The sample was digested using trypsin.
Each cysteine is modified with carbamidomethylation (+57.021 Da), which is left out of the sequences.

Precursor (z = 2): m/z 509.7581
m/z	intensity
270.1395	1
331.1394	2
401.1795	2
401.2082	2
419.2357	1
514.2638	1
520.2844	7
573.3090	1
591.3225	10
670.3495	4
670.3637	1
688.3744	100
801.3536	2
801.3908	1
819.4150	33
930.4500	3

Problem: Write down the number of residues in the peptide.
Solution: 9 residues long.

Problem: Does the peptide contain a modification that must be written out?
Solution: No.

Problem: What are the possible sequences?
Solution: AQMPATMIR
Assignment confidence: 0.99
Alternative assignments: -

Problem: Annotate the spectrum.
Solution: internal-PAT 270.1395, b3 331.1394, internal-MPAT 401.1795, y7-H2O++ 401.2082, y3 419.2357, internal-PATMI 514.2638, y4 520.2844, y5-H2O 573.3090, y5 591.3225, y6-H2O 670.3637, y6 688.3744, y7 819.4150, y8-NH3 930.4500

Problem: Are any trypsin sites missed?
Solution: Missed cleavages: none.

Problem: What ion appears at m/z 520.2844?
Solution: The ion observed at m/z 520.2844 is y4. It represents the last 4 residues (TMIR), charge 1+.

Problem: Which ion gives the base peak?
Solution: m/z 688.3744 is y6: the last 6 residues (PATMIR), charge 1+.